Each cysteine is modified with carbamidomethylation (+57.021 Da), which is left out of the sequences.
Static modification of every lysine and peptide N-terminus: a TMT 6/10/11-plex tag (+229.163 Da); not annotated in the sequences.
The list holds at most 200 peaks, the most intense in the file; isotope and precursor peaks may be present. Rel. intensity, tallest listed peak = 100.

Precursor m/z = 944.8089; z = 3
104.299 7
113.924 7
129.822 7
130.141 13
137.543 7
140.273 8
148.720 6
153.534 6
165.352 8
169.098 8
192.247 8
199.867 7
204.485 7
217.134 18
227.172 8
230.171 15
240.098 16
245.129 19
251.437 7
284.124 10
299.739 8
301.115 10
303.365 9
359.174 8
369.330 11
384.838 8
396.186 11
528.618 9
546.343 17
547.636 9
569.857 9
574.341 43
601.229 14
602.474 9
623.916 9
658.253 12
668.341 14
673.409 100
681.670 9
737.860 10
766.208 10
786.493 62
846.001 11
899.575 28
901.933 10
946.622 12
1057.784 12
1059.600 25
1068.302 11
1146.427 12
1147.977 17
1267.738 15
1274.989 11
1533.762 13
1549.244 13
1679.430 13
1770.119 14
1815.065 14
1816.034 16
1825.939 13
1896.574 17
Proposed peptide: GTSVVLICPADGMEAIANPFIQQDG
Match confidence: toss-up, 60%
Competing matches: something unlisted (toss-up, 40%)
Neutral mass: 2831.405 Da
Fragment annotation: 574.34 (b4), 673.41 (b5 +V), 786.49 (b6 +L), 899.58 (b7 +I), 1059.60 (b8 +C), 301.12 (y3-H2O), 1825.94 (b16-H2O), 546.34 (a4), 284.12 (int PAD), 359.17 (int NPF), 601.23 (int PADGME), 230.17 (intact tag), 130.14 (tag reporter)

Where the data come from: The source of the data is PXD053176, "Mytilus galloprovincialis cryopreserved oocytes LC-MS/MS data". The specimen is from Mytilus galloprovincialis. Recorded for this sample: material: oocytes; multiplexed conditions: seawater control, DMSO 1.5 M, ethylene glycol 1.5 M, each cryoprotectant with flash freezing or monitored slow freezing; fraction: 5. Digestion was done with trypsin. Spectra were acquired on LTQ Orbitrap Elite.